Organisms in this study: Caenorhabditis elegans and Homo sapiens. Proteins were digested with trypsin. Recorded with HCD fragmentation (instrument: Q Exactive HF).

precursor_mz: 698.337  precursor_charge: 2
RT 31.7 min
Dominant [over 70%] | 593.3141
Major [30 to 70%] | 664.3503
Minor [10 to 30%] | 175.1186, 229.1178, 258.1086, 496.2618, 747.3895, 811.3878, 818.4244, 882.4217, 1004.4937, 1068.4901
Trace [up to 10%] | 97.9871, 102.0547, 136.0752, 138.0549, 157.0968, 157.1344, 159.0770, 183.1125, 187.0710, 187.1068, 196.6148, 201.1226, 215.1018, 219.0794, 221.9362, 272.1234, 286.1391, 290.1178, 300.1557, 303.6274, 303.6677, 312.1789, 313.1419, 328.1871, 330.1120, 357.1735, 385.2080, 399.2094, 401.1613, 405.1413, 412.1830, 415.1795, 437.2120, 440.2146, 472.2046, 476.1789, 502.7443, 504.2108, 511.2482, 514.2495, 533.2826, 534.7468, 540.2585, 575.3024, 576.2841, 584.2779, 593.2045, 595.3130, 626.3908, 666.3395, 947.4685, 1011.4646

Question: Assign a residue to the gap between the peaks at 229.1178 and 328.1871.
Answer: The peaks are 99.0693 apart, matching valine (V) with residue mass 99.0684.

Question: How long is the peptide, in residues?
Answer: 13 residues.

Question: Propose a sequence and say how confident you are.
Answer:
#1 LDVGEAM[Oxidation]APPSHR	very high

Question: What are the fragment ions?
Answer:
593.3141: y5
664.3503: y6
229.1178: b2
175.1186: y1
818.4244: y8-CH4SO
882.4217: y8
496.2618: y4
1004.4937: y10-CH4SO
747.3895: y7-CH4SO
811.3878: y7
1068.4901: y10
258.1086: int(GEA)
201.1226: a2
312.1789: y2
187.0710: int(GE)
286.1391: int(VGE)
219.0794: int(AM[Oxidation])
157.0968: int(VG)
576.2841: y5-NH3
947.4685: y9-CH4SO
514.2495: b5
534.7468: y10 2+
1011.4646: y9
399.2094: y3
328.1871: b3
272.1234: int(DVG)
405.1413: int(GEAM[Oxidation])
385.2080: b4
215.1018: int(DV)
584.2779: y11 2+
357.1735: int(VGEA)
187.1068: int(DV-CO)
575.3024: y5-H2O
102.0547: E immonium
290.1178: int(AM[Oxidation]A)
502.7443: y10-CH4SO 2+
666.3395: parent-CH4SO 2+
159.0770: int(GE-CO)

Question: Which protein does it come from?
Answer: Proline-, glutamic acid- and leucine-rich protein 1 (PELP1, Q8IZL8, Homo sapiens), residues 499 to 511.

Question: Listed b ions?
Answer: b2, b3, b4 and b5.

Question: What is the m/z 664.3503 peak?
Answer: You are looking at y6 at m/z 664.3503, which corresponds to the last 6 residues (APPSHR), charge 1+.